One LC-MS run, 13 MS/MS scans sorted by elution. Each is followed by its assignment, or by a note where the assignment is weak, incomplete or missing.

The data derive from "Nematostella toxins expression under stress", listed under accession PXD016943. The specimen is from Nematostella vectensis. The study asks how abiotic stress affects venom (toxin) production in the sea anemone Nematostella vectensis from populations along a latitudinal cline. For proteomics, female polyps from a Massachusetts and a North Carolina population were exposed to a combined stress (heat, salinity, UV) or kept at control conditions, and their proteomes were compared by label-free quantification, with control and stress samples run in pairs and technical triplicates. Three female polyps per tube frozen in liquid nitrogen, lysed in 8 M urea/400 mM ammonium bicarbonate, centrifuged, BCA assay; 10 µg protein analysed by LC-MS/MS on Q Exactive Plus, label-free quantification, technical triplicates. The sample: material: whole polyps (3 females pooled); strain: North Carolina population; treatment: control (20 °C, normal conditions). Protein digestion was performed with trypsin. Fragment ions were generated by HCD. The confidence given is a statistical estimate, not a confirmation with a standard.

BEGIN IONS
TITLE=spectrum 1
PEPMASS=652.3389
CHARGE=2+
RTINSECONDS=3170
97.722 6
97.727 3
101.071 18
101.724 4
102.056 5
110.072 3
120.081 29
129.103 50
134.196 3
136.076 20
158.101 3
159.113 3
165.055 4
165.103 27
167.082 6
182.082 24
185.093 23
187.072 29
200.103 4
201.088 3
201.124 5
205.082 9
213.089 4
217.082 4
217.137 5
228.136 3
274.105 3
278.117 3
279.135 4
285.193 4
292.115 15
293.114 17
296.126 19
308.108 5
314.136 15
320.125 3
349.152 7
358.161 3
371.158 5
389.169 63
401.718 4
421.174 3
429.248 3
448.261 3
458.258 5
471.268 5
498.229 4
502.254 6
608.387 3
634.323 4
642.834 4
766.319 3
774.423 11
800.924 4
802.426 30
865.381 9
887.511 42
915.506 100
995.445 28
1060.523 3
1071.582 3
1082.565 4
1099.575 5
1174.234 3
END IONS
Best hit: LSNRPAYLPSEG
Estimated confidence: high
Calculated monoisotopic mass: 1302.6568 Da
Precursor mass error: +4.9 ppm
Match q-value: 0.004
Neutral mass: 1302.663 Da
Matched peaks: imm. E = 102.056 | imm. Y = 136.076 | int. PS-H2O = 167.082 | int. PS = 185.093 | y2-H2O = 187.072 | b2 = 201.124 | y2 = 205.082 | int. SE = 217.082 | y3-H2O = 274.105 | y3 = 292.115 | int. PSE-H2O = 296.126 | int. PSE = 314.136 | y4-H2O = 371.158 | y4 = 389.169 | b7 2+ = 401.718 | b8 2+ = 458.258 | b4 = 471.268 | y5 = 502.254 | b7 = 802.426 | a8 = 887.511 | b8 = 915.506 | b10-NH3 = 1082.565

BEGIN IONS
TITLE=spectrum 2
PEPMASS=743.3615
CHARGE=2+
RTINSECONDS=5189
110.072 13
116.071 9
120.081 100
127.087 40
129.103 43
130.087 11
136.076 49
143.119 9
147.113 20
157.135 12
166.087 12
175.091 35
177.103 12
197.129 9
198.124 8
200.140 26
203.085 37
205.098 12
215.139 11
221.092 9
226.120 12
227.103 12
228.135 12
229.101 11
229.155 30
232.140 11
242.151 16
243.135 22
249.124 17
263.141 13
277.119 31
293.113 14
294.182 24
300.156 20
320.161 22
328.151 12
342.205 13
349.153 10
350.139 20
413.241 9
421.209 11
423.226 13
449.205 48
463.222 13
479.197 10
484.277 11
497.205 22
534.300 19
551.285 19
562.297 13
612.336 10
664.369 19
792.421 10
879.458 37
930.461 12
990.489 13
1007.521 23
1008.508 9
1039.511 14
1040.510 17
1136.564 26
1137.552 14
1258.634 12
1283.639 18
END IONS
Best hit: AMFDQTQIQEFK
Estimated confidence: high
Calculated monoisotopic mass: 1484.6970 Da
Precursor mass error: +7.7 ppm
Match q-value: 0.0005
Neutral mass: 1484.708 Da
Matched peaks: imm. F = 120.081 | y1-H2O = 129.103 | y1-NH3 = 130.087 | y1 = 147.113 | a2 = 175.091 | b2 = 203.085 | y2 = 294.182 | y3 = 423.226 | y4 = 551.285 | y5 = 664.369 | y6 = 792.421 | y9 = 1136.564 | y10 = 1283.639

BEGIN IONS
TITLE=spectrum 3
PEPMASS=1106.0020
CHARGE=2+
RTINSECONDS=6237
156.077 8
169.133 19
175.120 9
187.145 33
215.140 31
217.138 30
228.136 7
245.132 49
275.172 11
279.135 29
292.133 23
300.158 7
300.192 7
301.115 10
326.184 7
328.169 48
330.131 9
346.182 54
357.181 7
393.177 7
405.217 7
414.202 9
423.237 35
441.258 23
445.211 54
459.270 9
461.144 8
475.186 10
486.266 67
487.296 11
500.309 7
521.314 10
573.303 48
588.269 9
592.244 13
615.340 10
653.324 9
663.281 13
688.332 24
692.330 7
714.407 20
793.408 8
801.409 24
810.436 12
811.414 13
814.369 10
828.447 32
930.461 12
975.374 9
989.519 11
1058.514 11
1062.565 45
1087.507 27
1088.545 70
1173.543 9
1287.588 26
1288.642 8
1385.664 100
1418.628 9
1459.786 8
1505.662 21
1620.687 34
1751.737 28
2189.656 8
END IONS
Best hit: LMTIMDSMNDQELDSPNGAK isolated at M+1
Estimated confidence: high
Calculated monoisotopic mass: 2208.9701 Da
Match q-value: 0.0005
Neutral mass: 2209.989 Da (M+1 peak)
Matched peaks: a2 = 217.138 | b2 = 245.132 | y3 = 275.172 | b3-H2O = 328.169 | b3 = 346.182 | b4-H2O = 441.258 | b4 = 459.270 | y5 = 486.266 | y6 = 573.303 | y7 = 688.332 | y8 = 801.409 | y9 = 930.461 | y10 = 1058.514 | y11 = 1173.543 | y12 = 1287.588 | y13 = 1418.628 | y14 = 1505.662 | y15 = 1620.687 | y16 = 1751.737

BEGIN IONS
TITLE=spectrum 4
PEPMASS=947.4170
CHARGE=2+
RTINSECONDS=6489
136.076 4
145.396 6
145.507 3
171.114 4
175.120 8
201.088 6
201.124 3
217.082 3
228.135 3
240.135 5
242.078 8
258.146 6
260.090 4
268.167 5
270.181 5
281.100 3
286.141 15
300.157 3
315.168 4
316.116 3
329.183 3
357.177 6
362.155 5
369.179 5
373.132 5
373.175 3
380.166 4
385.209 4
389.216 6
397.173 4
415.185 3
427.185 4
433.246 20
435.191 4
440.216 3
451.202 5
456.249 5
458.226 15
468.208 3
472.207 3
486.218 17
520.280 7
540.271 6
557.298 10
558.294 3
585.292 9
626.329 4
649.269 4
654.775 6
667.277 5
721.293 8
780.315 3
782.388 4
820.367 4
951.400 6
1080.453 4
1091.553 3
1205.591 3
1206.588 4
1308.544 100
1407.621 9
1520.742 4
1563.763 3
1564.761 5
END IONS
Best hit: AEDGLVPMEMVGC[Carbamidomethyl]DVDR isolated at M+1
Estimated confidence: high
Calculated monoisotopic mass: 1891.8114 Da
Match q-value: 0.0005
Neutral mass: 1892.819 Da (M+1 peak)
Matched peaks: int. GL = 171.114 | y1 = 175.120 | b2 = 201.088 | int. GLV = 270.181 | int. DGL = 286.141 | b3 = 316.116 | b4 = 373.132 | int. DGLV = 385.209 | y3 = 389.216 | int. EDGL = 415.185 | a5 = 458.226 | b5-H2O = 468.208 | b5 = 486.218 | a6 = 557.298 | b6 = 585.292 | y11 2+ = 654.775 | y6 = 721.293 | y7 = 820.367 | y8 = 951.400 | y9 = 1080.453 | y11 = 1308.544 | y12 = 1407.621

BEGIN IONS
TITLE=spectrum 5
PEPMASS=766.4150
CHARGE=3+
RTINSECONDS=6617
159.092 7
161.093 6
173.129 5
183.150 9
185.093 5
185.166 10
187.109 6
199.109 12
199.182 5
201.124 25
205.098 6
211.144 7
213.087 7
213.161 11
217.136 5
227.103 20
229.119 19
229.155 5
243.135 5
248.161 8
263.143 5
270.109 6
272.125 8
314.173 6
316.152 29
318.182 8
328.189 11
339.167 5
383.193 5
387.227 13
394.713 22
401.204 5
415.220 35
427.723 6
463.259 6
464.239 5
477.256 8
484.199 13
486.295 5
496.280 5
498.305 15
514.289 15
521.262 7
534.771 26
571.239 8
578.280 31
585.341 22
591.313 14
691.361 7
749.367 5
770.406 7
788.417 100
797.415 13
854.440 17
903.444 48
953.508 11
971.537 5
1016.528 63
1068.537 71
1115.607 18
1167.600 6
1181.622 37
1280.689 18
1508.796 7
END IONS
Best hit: VREISPDGVDLVLDPLGGSETK isolated at M+1
Estimated confidence: high
Calculated monoisotopic mass: 2295.1958 Da
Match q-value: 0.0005
Neutral mass: 2296.223 Da (M+1 peak)
Matched peaks: int. IS-CO = 173.129 | int. PL-CO = 183.150 | int. SP = 185.093 | int. LV-CO = 185.166 | int. IS = 201.124 | int. PL = 211.144 | int. PD = 213.087 | int. LV = 213.161 | int. DL = 229.119 | int. EI = 243.135 | y2 = 248.161 | int. PDG = 270.109 | int. DGV = 272.125 | int. VDL = 328.189 | int. DPLG = 383.193 | y8 2+ = 394.713 | b8 2+ = 427.723 | y4 = 464.239 | b9 2+ = 477.256 | b4 = 498.305 | y5 = 521.262 | b10 2+ = 534.771 | y6 = 578.280 | b5 = 585.341 | b11 2+ = 591.313 | y7 = 691.361 | y8-H2O = 770.406 | y8 = 788.417 | b7 = 797.415 | b8 = 854.440 | y9 = 903.444 | b9 = 953.508 | y10 = 1016.528 | b10 = 1068.537 | y11 = 1115.607 | b11 = 1181.622 | b12 = 1280.689 | b14 = 1508.796

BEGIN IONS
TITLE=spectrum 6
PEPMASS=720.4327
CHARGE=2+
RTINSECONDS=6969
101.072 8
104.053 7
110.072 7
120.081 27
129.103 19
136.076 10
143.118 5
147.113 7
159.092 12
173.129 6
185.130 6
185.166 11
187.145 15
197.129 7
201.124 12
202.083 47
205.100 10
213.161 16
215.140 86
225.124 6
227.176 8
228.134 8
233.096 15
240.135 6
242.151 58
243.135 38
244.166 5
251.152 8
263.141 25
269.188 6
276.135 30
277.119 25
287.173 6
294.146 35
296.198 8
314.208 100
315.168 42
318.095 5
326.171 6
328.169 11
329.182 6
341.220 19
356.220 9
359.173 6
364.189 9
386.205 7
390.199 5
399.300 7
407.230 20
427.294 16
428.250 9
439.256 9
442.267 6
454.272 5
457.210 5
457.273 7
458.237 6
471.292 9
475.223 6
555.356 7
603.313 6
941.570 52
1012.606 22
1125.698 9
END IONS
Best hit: SNLLAPISVDAVLK
Estimated confidence: medium
Neutral mass: 1438.851 Da
Matched peaks: y1-H2O = 129.103 | y1 = 147.113 | b2 = 202.083 | a3 = 287.173 | b3 = 315.168 | b4 = 428.250 | y9 2+ = 471.292 | y9 = 941.570 | y10 = 1012.606 | y11 = 1125.698

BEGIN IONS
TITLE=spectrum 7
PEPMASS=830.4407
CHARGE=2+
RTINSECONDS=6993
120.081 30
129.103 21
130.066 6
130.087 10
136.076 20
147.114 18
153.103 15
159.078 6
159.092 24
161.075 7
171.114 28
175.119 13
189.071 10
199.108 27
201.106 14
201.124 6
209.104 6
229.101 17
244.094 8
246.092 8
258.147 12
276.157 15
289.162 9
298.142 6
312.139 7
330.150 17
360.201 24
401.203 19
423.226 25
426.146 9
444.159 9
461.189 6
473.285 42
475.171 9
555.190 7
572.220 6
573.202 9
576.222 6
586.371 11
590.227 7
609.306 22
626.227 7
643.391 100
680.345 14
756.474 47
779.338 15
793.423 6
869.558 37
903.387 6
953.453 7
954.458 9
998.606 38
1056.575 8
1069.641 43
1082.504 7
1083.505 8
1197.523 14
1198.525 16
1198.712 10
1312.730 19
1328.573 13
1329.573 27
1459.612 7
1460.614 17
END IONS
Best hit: GMGTNEAELIGILANR isolated at M+1
Estimated confidence: high
Calculated monoisotopic mass: 1657.8458 Da
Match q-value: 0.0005
Neutral mass: 1658.867 Da (M+1 peak)
Matched peaks: int. GT = 159.078 | a2 = 161.075 | int. IG = 171.114 | y1 = 175.119 | b2 = 189.071 | int. NE = 244.094 | b3 = 246.092 | y2 = 289.162 | y3 = 360.201 | b5-NH3 = 444.159 | b5 = 461.189 | y4 = 473.285 | b6-H2O = 572.220 | b6-NH3 = 573.202 | y5 = 586.371 | b6 = 590.227 | y6 = 643.391 | y7 = 756.474 | y8 = 869.558 | b9 = 903.387 | y9 = 998.606 | y10 = 1069.641 | y12 = 1312.730

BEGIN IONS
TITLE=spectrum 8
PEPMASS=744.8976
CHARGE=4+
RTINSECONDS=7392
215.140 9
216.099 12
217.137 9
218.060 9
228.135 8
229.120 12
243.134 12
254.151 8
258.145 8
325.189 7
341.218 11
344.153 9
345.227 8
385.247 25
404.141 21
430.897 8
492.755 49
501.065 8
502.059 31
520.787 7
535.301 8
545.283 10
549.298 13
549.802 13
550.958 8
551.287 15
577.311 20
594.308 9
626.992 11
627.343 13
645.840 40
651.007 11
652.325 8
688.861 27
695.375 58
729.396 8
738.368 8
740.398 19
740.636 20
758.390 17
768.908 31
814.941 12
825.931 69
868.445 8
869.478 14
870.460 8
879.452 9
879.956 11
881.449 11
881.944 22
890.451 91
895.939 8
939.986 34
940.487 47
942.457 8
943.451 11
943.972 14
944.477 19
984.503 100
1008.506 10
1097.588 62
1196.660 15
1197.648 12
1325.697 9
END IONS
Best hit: VLREELEDIVENFVHNGPRPASEGIR isolated at M+1
Estimated confidence: fairly high
Calculated monoisotopic mass: 2974.5261 Da
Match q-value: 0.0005
Neutral mass: 2975.561 Da (M+1 peak)
Matched peaks: int. EL-CO = 215.140 | int. DI = 229.120 | int. EL = 243.134 | y3 = 345.227 | y12 3+ = 430.897 | b8 2+ = 492.755 | b9 2+ = 549.298 | b9 2+ 13C = 549.802 | y15 3+ = 550.958 | y15 3+ 13C = 551.287 | y11 2+ = 577.311 | y17 3+ = 626.992 | b5 = 627.343 | y12 2+ = 645.840 | y13 2+ = 695.375 | y7 = 729.396 | y14 2+ = 768.908 | y15 2+ = 825.931 | b7 = 869.478 | y16-H2O 2+ = 881.449 | y16-NH3 2+ = 881.944 | y16 2+ = 890.451 | y17 2+ = 939.986 | y17 2+ 13C = 940.487 | b8 = 984.503 | b9 = 1097.588 | b10 = 1196.660 | b11 = 1325.697

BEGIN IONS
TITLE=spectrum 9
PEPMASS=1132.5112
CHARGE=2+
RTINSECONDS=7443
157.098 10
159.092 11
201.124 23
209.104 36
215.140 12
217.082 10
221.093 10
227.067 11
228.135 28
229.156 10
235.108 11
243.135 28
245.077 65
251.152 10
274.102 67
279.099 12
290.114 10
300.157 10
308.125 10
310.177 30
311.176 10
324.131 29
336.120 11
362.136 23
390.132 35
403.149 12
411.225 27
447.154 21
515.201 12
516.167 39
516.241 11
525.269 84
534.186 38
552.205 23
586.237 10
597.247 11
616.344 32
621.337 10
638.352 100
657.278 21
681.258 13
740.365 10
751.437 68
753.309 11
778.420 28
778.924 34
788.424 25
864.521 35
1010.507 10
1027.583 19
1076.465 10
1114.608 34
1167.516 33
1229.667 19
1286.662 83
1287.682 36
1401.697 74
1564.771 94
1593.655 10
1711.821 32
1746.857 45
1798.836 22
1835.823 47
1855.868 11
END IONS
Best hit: EDYGSFYDGDSYIILNTYK isolated at M+1
Estimated confidence: high
Calculated monoisotopic mass: 2262.0005 Da
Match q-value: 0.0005
Neutral mass: 2263.008 Da (M+1 peak)
Matched peaks: a2 = 217.082 | int. YG = 221.093 | b2-H2O = 227.067 | int. LN = 228.135 | int. SF = 235.108 | b2 = 245.077 | int. DY = 279.099 | int. YGS-H2O = 290.114 | int. YGS = 308.125 | y2 = 310.177 | int. DYG = 336.120 | b3-H2O = 390.132 | y3 = 411.225 | b4-H2O = 447.154 | y4 = 525.269 | b5-H2O = 534.186 | y5 = 638.352 | b6-H2O = 681.258 | y6 = 751.437 | y7 = 864.521 | y8 = 1027.583 | y9 = 1114.608 | y11 = 1286.662 | y12 = 1401.697 | y13 = 1564.771 | y14 = 1711.821 | y15 = 1798.836 | y16 = 1855.868

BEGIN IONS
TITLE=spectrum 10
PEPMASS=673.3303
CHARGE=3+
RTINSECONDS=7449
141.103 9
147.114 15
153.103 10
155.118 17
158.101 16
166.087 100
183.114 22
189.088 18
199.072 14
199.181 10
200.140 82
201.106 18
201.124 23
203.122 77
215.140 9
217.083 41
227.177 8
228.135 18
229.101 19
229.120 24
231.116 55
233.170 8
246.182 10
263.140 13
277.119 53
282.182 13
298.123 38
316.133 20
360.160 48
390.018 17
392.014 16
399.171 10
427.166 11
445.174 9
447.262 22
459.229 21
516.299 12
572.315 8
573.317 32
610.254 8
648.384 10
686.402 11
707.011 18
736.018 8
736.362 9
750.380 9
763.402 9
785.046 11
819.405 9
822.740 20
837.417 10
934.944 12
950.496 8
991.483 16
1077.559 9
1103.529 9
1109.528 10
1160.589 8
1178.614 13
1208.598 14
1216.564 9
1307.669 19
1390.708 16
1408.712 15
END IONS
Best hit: MVEVLAEEAHVVTPMSEF
Estimated confidence: high
Calculated monoisotopic mass: 2016.9537 Da
Precursor mass error: +7.6 ppm
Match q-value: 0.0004
Neutral mass: 2016.969 Da
Matched peaks: y1 = 166.087 | a2 = 203.122 | b2 = 231.116 | y2-H2O = 277.119 | int. PMS-H2O = 298.123 | int. PMS = 316.133 | b3 = 360.160 | int. PMSE = 445.174 | b4 = 459.229 | b5 = 572.315 | y5 = 610.254 | b10 = 1109.528 | b11 = 1208.598 | b12 = 1307.669 | b13-H2O = 1390.708 | b13 = 1408.712

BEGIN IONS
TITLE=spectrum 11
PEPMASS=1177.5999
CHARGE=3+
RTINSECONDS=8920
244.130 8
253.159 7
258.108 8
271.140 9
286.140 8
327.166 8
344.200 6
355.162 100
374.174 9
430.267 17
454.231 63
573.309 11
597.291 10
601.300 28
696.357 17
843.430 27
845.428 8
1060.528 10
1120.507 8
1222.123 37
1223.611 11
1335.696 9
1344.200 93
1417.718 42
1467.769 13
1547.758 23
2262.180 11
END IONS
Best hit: LEPEQVFPFPEVLTQDQEEELRAFVEPVSK isolated at M+1
Estimated confidence: low
Neutral mass: 3529.778 Da (M+1 peak)
Matched peaks: int. EQ = 258.108 | int. VFP = 344.200 | int. PEQ = 355.162 | int. FPE = 374.174 | y4 = 430.267 | int. PEQV = 454.231 | b5 = 597.291 | int. PEQVF = 601.300 | b6 = 696.357 | b7 = 843.430 | y21 2+ = 1222.123 | y24 2+ = 1417.718

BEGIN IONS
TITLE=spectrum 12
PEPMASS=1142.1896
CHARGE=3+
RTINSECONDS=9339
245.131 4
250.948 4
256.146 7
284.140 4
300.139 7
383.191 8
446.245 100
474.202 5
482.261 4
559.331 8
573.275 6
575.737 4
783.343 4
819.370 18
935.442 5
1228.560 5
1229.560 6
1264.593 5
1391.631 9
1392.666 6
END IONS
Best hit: DVVC[Carbamidomethyl]VPDKWEYPWFSSYEEAMNMLPMAK isolated at M+2
Estimated confidence: fairly high
Calculated monoisotopic mass: 3421.5168 Da
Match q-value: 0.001
Neutral mass: 3423.547 Da (M+2 peak)
Matched peaks: int. ML = 245.131 | int. PW-CO = 256.146 | int. PW = 284.140 | int. PMA = 300.139 | y4 = 446.245 | b4 = 474.202 | y5 = 559.331 | b5 = 573.275 | int. PDKWEY = 819.370 | y8 = 935.442 | b10 = 1228.560 | b10 13C = 1229.560 | y11 = 1264.593 | b11 = 1391.631

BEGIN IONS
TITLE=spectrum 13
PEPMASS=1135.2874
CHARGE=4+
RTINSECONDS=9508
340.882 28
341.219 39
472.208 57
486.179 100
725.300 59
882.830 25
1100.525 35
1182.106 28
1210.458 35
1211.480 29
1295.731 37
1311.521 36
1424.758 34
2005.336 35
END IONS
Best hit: NIIHGSDAVETAKEEIALWFKDDELVDWTPC[Carbamidomethyl]NNPWMYE isolated at M+2
Estimated confidence: low
Neutral mass: 4537.120 Da (M+2 peak)
Matched peaks: b3 = 341.219 | int. PC[Carbamidomethyl]NN = 486.179 | y5 = 725.300 | y9 = 1210.458 | y10 = 1311.521